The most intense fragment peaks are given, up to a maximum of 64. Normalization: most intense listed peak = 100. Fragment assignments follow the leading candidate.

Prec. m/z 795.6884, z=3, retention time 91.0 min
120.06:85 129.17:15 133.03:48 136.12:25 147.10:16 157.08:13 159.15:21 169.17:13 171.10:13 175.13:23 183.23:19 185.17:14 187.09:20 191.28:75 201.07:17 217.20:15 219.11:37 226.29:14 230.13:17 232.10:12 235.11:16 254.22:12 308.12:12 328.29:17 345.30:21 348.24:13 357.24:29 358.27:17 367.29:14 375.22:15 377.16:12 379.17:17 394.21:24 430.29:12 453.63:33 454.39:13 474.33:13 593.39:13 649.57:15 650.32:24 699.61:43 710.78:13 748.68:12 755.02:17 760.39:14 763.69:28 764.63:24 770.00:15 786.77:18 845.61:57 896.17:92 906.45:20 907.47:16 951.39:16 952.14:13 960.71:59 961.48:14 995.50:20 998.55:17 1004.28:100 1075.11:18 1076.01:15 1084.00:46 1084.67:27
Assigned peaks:
| m/z | ion |
|---|---|
| 1004.28 | y16^2 |
| 896.17 | y14^2 |
| 120.06 | immonium F |
| 191.28 | a2 |
| 960.71 | y15^2 |
| 845.61 | y13^2 |
| 1084.00 | y17^2 |
| 699.61 | y11^2 |
| 219.11 | b2 |
| 453.63 | y7^2 |
| 136.12 | immonium Y |
| 175.13 | y1 |
| 345.30 | y3 |
| 906.45 | y7 |
| 328.29 | y3-NH3 |
| 379.17 | b3 |
| 201.07 | b2-H2O |
| 474.33 | y4 |
| 157.08 | y1-H2O |
| 232.10 | y2 |
Candidate peptides:
- AFC(+57.02)SETYEVYNDFREEIGR (prob. 0.99)
Molecular formula: C104H149N27O36S
Share of listed intensity explained: 51%
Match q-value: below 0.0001
Protein match: DNA-directed RNA polymerase (SPN3US_0034, G5DEC7)
Residues: 376-394

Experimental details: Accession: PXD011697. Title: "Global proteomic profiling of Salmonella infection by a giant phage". Species sampled: Salmonella phage SPN3US. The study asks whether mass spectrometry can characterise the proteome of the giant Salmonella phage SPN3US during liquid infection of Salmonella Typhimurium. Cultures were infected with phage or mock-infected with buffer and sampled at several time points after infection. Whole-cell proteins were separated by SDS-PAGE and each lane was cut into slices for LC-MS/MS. Conditions of this sample: material: cells; medium: M9CA medium with glucose. The proteins had been digested by trypsin. Acquired on Orbitrap Fusion Lumos. Fragment masses are of low resolution, good to about 0.5 m/z.